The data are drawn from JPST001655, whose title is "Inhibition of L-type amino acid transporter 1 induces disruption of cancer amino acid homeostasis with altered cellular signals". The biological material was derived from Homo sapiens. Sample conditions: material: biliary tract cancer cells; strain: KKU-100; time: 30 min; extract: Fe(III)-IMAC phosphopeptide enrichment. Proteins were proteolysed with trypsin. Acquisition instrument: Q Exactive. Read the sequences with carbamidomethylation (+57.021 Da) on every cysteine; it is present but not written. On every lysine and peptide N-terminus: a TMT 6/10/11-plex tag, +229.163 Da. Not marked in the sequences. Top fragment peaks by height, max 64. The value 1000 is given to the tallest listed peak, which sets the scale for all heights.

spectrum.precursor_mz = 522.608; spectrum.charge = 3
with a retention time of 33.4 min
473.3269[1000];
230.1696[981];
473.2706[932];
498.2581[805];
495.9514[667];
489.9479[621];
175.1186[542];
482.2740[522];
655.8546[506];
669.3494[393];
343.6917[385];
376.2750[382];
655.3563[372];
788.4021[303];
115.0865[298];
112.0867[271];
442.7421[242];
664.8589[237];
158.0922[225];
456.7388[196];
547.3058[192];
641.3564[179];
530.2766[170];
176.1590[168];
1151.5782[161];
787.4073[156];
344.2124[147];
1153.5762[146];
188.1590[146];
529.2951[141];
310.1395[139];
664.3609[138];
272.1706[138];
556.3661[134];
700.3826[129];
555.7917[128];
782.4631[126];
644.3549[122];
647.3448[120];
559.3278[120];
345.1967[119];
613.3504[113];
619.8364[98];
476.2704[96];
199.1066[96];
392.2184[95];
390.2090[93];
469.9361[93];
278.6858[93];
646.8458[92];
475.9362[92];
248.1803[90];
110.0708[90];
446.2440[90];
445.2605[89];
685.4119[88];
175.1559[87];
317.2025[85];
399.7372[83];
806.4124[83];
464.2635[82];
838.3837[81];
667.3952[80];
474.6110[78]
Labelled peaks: y1 at 376.2750 | y2 at 473.3269 | b1 at 344.2124 | b3 at 530.2766 | b4^2 at 343.6917 | b5^2 at 392.2184 | b6^2 at 456.7388 | y3-H3PO4 at 556.3661 | y3-H3PO4^2 at 278.6858 | y4-H3PO4 at 685.4119 | y5-H3PO4 at 782.4631 | b4-NH3 at 669.3494 | b7-H3PO4^2 at 498.2581 | a2 at 445.2605 | p-H3PO4^3 at 489.9479 | imm(R-NH3) at 112.0867 | intact tag at 230.1696
Top candidate: NEGRPET[Phospho]PK
Match probability: 99%
Modified residues: phosphorylation on T7 | Matched intensity: 40% | Backbone bonds with an ion: 7 of 8 | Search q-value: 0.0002 | Protein's organism: Homo sapiens